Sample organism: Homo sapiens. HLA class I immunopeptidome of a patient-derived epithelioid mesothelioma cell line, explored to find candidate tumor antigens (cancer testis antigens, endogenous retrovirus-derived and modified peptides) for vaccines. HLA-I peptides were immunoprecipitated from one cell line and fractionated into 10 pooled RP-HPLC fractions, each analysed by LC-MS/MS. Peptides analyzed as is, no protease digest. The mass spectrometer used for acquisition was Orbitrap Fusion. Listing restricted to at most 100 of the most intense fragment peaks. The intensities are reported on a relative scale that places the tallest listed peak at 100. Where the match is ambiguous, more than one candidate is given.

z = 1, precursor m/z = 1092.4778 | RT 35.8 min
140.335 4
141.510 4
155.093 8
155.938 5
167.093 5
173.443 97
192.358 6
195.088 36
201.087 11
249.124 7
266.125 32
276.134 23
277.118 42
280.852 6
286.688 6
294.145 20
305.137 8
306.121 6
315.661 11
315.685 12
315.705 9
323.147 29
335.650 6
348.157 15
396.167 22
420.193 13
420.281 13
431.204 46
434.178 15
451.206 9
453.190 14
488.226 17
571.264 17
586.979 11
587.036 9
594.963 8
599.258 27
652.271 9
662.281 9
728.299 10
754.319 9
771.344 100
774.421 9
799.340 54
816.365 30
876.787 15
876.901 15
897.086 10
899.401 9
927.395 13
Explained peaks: 294.145: y_2 +QF | 431.204: y_3 +H | 488.226: y_4 +G | 201.087: b_2 +AE | 348.157: b_3 +F | 662.281: b_6 +EQG | 799.340: b_7 +H | 927.395: b_8 +Q | 276.134: y_2-H2O | 599.258: y_5-NH3 | 728.299: y_6-NH3 | 771.344: a_7 | 899.401: a_8 | 323.147: int(QGH) | 451.206: int(QGHQ)
Top hit: AEFEQGHQF (almost certain)
Molecular formula: C49H65N13O16
Monoisotopic mass: 1091.4672 Da
Error: +3.0 ppm
Intensity explained: 43%
Bonds covered: 6 of 8
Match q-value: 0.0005